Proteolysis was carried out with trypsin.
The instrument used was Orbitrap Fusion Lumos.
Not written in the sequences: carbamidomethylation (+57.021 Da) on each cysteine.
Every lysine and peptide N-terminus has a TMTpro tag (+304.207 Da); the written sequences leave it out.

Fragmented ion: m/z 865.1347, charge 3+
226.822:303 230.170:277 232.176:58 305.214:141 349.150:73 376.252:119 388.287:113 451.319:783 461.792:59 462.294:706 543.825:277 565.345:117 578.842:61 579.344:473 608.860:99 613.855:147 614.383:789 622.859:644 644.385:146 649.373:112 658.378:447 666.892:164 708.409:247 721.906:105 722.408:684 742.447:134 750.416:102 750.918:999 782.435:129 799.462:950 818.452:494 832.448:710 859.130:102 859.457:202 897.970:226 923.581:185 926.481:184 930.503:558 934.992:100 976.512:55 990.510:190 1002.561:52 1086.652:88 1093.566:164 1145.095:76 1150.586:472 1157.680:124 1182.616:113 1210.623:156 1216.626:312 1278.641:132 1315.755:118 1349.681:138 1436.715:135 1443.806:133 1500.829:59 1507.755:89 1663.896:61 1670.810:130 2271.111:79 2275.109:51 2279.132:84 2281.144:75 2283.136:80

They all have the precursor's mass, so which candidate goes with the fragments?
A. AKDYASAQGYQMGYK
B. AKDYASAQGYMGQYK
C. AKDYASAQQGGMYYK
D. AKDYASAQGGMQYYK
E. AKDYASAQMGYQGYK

B, which is AKDYASAQGYMGQYK. The b and y ion matches total 27 for A, 31 for B, 21 for C, 24 for D and 23 for E.

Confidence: 99%
Ion assignments:
| m/z | ion |
|---|---|
| 750.918 | b9²⁺ |
| 799.462 | y4 |
| 614.383 | y2 |
| 451.319 | y1 |
| 832.448 | b10²⁺ |
| 462.294 | b3²⁺ |
| 722.408 | b8²⁺ |
| 622.859 | b6²⁺ |
| 930.503 | y5 |
| 579.344 | b5²⁺ |
| 1150.586 | y7 |
| 658.378 | b7²⁺ |
| 543.825 | b4²⁺ |
| 897.970 | b11²⁺ |
| 859.457 | parent-NH3³⁺ |
| 990.510 | b13²⁺ |
| 923.581 | b3 |
| 926.481 | b12²⁺ |
| 1093.566 | y6 |
| 613.855 | b6-H2O²⁺ |
| 305.214 | cleaved tag |
| 1349.681 | y9 |
| 1436.715 | y10 |
| 742.447 | y3 |
| 1443.806 | b8 |
| 1278.641 | y8 |
| 1670.810 | y12 |
| 782.435 | y4-NH3 |
| 1157.680 | b5 |
| 376.252 | b1 |
| 1315.755 | b7 |
| 649.373 | b7-H2O²⁺ |
| 859.130 | parent-H2O³⁺ |
| 1507.755 | y11 |
| 1086.652 | b4 |
| 349.150 | internal-QGY |
| 1663.896 | b10 |
| 1500.829 | b9 |